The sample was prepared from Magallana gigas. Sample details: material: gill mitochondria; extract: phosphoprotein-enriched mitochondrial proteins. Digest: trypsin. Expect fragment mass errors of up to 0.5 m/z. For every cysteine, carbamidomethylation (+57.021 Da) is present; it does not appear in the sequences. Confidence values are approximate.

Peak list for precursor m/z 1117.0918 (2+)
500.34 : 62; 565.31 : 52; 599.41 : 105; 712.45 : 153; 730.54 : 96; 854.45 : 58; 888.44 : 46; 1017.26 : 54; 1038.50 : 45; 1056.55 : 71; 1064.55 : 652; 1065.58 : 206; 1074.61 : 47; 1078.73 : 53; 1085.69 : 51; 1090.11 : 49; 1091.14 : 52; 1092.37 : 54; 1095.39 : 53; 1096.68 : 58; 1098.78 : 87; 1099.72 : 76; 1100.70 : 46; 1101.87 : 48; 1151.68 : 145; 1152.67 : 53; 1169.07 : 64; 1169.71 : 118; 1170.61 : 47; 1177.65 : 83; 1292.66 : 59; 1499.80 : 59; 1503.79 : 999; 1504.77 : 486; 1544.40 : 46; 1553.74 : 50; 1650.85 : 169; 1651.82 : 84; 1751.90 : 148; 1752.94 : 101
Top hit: unassigned
Neutral mass: 2232.169 Da